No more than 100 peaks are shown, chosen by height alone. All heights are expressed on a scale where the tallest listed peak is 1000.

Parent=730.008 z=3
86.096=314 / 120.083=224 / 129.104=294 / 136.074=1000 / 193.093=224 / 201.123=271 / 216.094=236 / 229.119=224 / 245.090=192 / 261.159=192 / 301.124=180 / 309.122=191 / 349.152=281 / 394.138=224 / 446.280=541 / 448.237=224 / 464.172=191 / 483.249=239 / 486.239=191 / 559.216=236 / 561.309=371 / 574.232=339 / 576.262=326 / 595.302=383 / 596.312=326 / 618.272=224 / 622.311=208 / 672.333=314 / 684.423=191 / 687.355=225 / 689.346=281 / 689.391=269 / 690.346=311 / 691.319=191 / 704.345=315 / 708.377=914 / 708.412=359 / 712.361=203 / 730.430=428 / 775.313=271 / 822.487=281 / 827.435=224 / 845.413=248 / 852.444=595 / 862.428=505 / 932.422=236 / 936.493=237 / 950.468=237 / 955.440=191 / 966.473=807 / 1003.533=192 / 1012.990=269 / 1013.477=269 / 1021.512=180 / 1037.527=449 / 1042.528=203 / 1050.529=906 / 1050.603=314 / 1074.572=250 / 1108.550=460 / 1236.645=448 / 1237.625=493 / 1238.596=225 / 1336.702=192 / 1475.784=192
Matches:
1) YGQDYSTHWNDLLFC(+57.02)LR (99%)
Modified residues: carbamidomethylation on C15 | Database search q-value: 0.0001 | Protein: Tumor necrosis factor receptor superfamily member 10B (TNFRSF10B, O14763) | Location: 99-115 | Taxon: Homo sapiens | Neutral mass: 2187.002 Da
What each peak is: y3 +C(+57.02)LR at 448.237; y4 +F at 595.302; y5 +L at 708.377; y7 +DL at 936.493; y8 +N at 1050.529; y10^2 +HW at 687.355; b3 +YGQ at 349.152; b4 +D at 464.172; a2 at 193.093; Imm-L/I at 86.096; Imm-F at 120.083; Imm-Y at 136.074

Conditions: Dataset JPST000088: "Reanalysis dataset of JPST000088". Species of origin: Homo sapiens. Digest: trypsin. For these measurements the instrument was TripleTOF 5600.